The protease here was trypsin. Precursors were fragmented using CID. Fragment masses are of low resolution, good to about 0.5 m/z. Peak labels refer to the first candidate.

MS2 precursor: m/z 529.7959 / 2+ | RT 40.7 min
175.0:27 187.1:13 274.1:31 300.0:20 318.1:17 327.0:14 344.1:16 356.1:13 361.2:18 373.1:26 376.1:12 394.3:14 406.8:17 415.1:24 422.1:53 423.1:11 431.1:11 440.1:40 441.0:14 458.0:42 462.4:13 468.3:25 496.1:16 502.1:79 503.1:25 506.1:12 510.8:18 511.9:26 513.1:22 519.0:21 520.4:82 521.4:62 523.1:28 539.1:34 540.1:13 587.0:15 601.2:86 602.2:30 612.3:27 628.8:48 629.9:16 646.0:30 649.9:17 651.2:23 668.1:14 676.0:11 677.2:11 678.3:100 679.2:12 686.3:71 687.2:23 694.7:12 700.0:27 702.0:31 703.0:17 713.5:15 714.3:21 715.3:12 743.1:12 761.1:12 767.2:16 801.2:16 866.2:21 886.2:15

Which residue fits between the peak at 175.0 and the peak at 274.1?
The separation is 99.1, consistent with valine (V) at residue mass 99.1.

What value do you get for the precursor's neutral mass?
The expression (m/z − 1.00728) × 2 evaluates to 1057.577 Da.

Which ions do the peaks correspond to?
175.0 [y(1)], 187.1 [b(2)], 274.1 [y(2)], 327.0 [b(4)-H2O], 356.1 [y(3)-NH3], 373.1 [y(3)], 440.1 [b(5)-H2O], 441.0 [b(5)-H2O M+1], 458.0 [b(5)], 502.1 [y(4)], 503.1 [y(4) M+1], 520.4 [parent-H2O^2+], 601.2 [y(5)], 602.2 [y(5) M+1], 686.3 [b(7)], 687.2 [b(7) M+1], 714.3 [y(6)], 715.3 [y(6) M+1], 767.2 [b(8)-H2O], 801.2 [y(7)]

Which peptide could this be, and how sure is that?
EGASLVEVVR
Confidence: 99%

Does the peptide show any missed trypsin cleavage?
Missed cleavages: none.

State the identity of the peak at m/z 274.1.
Assignment for m/z 274.1: y(2), i.e. the last 2 residues (VR), charge 1+.

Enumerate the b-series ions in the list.
b2, b5 and b7.

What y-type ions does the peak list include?
y1, y2, y3, y4, y5, y6 and y7.